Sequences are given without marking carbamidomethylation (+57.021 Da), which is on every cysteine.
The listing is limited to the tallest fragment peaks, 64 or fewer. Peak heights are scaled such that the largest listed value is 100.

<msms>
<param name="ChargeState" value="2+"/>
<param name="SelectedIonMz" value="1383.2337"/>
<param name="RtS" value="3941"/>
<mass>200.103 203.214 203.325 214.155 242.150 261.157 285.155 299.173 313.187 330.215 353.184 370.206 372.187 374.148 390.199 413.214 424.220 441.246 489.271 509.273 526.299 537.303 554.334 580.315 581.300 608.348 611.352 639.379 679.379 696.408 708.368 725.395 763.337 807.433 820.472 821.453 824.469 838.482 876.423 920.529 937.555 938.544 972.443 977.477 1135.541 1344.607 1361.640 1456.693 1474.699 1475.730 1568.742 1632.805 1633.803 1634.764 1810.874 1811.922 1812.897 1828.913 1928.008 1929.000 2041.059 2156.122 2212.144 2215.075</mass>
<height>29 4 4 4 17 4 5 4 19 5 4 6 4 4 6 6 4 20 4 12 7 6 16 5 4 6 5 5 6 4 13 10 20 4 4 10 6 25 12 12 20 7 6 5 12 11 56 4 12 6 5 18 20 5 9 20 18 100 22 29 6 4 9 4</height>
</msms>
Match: AQIQIGNIVPVGTLPEGTTICNVENK (99%)
Modifications: only the fixed ones
Precursor error: +3.6 ppm
Matched intensity: 80%
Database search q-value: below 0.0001
Peak identities: 261.157 [y2] | 390.199 [y3] | 489.271 [y4] | 763.337 [y6] | 876.423 [y7] | 977.477 [y8] | 1135.541 [y10] | 1361.640 [y12] | 1474.699 [y13] | 1632.805 [y15] | 1828.913 [y17] | 1928.008 [y18] | 2041.059 [y19] | 2212.144 [y21] | 200.103 [b2] | 313.187 [b3] | 441.246 [b4] | 554.334 [b5] | 611.352 [b6] | 725.395 [b7] | 838.482 [b8] | 937.555 [b9] | 372.187 [y3-H2O] | 1344.607 [y12-NH3] | 1456.693 [y13-H2O] | 1810.874 [y17-H2O] | 424.220 [b4-NH3] | 537.303 [b5-NH3] | 708.368 [b7-NH3] | 820.472 [b8-H2O] | 821.453 [b8-NH3] | 920.529 [b9-NH3] | 214.155 [int QI-CO] | 242.150 [int QI] | 285.155 [int IGN] | 299.173 [int QIG] | 370.206 [int QIQ] | 374.148 [int CNV] | 413.214 [int QIGN] | 1633.803 [y15 isotope] | 1929.000 [y18 isotope]

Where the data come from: Protease: trypsin. The data were collected using HCD fragmentation.